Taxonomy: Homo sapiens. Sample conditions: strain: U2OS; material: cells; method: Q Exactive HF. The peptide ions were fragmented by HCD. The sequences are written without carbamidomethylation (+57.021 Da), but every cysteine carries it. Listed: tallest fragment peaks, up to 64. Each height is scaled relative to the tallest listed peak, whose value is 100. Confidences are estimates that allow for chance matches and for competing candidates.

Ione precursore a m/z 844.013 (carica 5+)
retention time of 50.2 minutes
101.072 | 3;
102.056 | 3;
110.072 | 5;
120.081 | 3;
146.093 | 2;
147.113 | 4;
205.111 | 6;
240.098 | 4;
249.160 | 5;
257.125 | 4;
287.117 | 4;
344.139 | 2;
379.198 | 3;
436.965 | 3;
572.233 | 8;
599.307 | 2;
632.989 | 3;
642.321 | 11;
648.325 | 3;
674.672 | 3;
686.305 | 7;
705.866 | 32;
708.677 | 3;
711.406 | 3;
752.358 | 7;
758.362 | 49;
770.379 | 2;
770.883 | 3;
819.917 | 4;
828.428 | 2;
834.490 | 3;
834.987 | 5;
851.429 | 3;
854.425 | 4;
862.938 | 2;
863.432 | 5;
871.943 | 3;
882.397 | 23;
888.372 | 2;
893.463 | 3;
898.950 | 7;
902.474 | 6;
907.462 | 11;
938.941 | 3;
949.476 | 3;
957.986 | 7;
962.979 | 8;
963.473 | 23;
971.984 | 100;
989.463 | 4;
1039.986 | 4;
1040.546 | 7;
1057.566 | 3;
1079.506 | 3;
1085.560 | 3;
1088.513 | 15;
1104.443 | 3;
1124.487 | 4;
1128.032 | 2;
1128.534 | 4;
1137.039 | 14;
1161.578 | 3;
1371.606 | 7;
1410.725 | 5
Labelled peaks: 287.117 = y2; 344.139 = y3; 572.233 = y5; 888.372 = y8; 1104.443 = y10; 1371.606 = y13; 686.305 = y13 2+; 882.397 = y17 2+; 938.941 = y18 2+; 989.463 = y19 2+; 1039.986 = y20 2+; 1088.513 = y21 2+; 1137.039 = y22 2+; 758.362 = y22 3+; 1079.506 = y21-H2O 2+; 1128.032 = y22-H2O 2+; 1128.534 = y22-NH3 2+; 102.056 = Imm-E; 110.072 = Imm-H
Peptide: ACLKRREEEKVSAVSAEPPTTLPGTHPGLSETTNPMGHM
Probability correct: 90%
Share of listed intensity explained: 33%; Source protein: Transcription factor 12 (TCF12, Q99081); Species: Homo sapiens; Measured neutral mass: 4215.029 Da; Order taken from the database: A1-E17, P23-H26, P27-L29, S30-E31, T32-N34, P35-M36, H38-M39